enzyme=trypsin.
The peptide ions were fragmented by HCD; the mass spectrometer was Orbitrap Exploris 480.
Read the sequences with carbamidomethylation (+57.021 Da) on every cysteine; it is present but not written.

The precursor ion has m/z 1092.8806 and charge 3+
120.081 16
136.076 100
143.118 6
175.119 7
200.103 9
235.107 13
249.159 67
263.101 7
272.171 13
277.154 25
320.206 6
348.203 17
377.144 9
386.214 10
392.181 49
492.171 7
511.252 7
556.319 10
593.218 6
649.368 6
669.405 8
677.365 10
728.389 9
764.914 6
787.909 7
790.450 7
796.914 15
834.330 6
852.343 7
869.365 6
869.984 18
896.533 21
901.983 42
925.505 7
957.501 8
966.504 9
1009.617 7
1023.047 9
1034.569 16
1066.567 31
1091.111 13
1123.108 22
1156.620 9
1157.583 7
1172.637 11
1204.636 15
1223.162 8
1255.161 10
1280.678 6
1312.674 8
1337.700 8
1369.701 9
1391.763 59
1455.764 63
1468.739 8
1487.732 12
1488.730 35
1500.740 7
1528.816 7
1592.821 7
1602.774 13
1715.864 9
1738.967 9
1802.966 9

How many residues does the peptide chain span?
Residue count: 29.

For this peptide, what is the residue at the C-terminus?
Residue: arginine (R).

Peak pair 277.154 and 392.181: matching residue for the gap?
Taking the difference yields 115.027, in agreement with aspartate (D), residue mass 115.027.

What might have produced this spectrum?
YLDFNDTYLSLEPLHPSDM[+15.9949]IGGLLAVNPR (99%)

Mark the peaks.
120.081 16 imm. F
136.076 100 imm. Y
143.118 6 unassigned
175.119 7 y1
200.103 9 unassigned
235.107 13 int. DF-CO
249.159 67 a2
263.101 7 int. DF
272.171 13 y2
277.154 25 b2
320.206 6 unassigned
348.203 17 int. PLH
377.144 9 int. DFN
386.214 10 y3
392.181 49 b3
492.171 7 int. DFND
511.252 7 unassigned
556.319 10 y5
593.218 6 unassigned
649.368 6 unassigned
669.405 8 y6
677.365 10 unassigned
728.389 9 y14²⁺
764.914 6 y15-CH4SO²⁺
787.909 7 y15-H2O²⁺
790.450 7 unassigned
796.914 15 y15²⁺
834.330 6 unassigned
852.343 7 b7-NH3
869.365 6 b7
869.984 18 y17-CH4SO²⁺
896.533 21 y9
901.983 42 y17²⁺
925.505 7 unassigned
957.501 8 y18-H2O²⁺
966.504 9 y18²⁺
1009.617 7 y10
1023.047 9 y19²⁺
1034.569 16 y20-CH4SO²⁺
1066.567 31 y20²⁺
1091.111 13 y21-CH4SO²⁺
1123.108 22 y21²⁺
1156.620 9 unassigned
1157.583 7 unassigned
1172.637 11 y22-CH4SO²⁺
1204.636 15 y22²⁺
1223.162 8 y23-CH4SO²⁺
1255.161 10 y23²⁺
1280.678 6 y24-CH4SO²⁺
1312.674 8 y24²⁺
1337.700 8 y25-CH4SO²⁺
1369.701 9 y25²⁺
1391.763 59 y14-CH4SO
1455.764 63 y14
1468.739 8 y27-CH4SO²⁺
1487.732 12 unassigned
1488.730 35 unassigned
1500.740 7 y27²⁺
1528.816 7 y15-CH4SO
1592.821 7 y15
1602.774 13 unassigned
1715.864 9 unassigned
1738.967 9 y17-CH4SO
1802.966 9 y17